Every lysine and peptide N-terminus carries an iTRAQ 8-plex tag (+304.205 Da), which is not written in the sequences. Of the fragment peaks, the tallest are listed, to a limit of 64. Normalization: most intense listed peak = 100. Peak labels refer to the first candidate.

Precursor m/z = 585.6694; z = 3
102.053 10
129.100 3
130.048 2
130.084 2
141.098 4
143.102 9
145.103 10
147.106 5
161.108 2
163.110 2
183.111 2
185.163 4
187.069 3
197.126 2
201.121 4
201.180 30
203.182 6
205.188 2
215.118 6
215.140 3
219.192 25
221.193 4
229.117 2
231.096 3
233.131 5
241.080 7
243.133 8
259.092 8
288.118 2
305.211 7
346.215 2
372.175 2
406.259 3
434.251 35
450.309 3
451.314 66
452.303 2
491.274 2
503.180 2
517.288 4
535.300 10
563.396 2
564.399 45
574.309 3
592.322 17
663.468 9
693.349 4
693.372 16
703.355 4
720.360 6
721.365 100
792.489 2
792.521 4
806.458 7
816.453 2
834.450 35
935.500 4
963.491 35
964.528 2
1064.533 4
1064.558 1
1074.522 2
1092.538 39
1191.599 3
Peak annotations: 451.314 [y1 +K], 564.399 [y2 +I], 663.468 [y3 +V], 792.521 [y4 +E], 434.251 [b1 +E], 535.300 [b2 +T], 592.322 [b3 +G], 721.365 [b4 +E], 834.450 [b5 +L], 963.491 [b6 +E], 1092.538 [b7 +E], 1191.599 [b8 +V], 517.288 [b2-H2O], 574.309 [b3-H2O], 703.355 [b4-H2O], 1074.522 [b7-H2O], 406.259 [a1], 693.372 [a4], 806.458 [a5], 935.500 [a6], 1064.533 [a7], 187.069 [int GE], 201.121 [int EV-CO], 215.140 [int EL-CO], 229.117 [int EV], 231.096 [int EE-CO], 241.080 [int EE-H2O], 243.133 [int EL], 259.092 [int EE], 288.118 [int TGE], 372.175 [int ELE], 102.053 [Imm-E], 305.211 [intact tag]
Suggested sequence: ETGELEEVIK
Probability: 99%
Modifications: only the fixed ones
Calculated mass: 1753.9923 Da
Precursor mass error: -3.4 ppm
Share of listed intensity explained: 77%
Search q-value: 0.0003
Protein's organism: Thermococcus eurythermalis
Order not fixed by the main ion series: none

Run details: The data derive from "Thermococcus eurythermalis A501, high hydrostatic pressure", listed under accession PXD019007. The sample comes from Thermococcus eurythermalis. Sample details: strain: A501; material: cells; medium: Thermococcales rich medium; genome: CP008887-CP008888. The protein sample was treated with trypsin for digestion. The peptides were measured on TripleTOF 5600.